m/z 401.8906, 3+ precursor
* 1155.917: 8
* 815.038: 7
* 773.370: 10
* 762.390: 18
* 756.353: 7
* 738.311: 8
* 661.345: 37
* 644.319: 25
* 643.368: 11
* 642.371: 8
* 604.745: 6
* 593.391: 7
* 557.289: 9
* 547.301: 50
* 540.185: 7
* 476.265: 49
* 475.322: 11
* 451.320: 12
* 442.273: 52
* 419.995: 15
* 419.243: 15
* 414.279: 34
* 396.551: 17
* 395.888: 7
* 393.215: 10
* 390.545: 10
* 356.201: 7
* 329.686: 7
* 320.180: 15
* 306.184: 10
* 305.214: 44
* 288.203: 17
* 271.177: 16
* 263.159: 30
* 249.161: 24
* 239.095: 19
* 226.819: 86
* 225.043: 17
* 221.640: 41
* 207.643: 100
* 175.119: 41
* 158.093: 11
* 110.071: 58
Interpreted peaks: 175.119 = y1 | 288.203 = y2 | 419.243 = y3 | 476.265 = y4 | 547.301 = y5 | 661.345 = y6 | 762.390 = y7 | 442.273 = b1 | 221.640 = b1(2+) | 393.215 = b5(2+) | 158.093 = y1-NH3 | 271.177 = y2-NH3 | 644.319 = y6-NH3 | 263.159 = b2-H2O(2+) | 320.180 = b3-H2O(2+) | 414.279 = a1 | 395.888 = parent-H2O(3+) | 110.071 = imm(H) | 305.214 = whole tag
Sequence: (tmtpro)-HTNAGMLR (99%)
Error: -1.2 ppm
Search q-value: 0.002

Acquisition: Enzyme used for proteolysis: trypsin. The spectra were recorded on Orbitrap Fusion Lumos.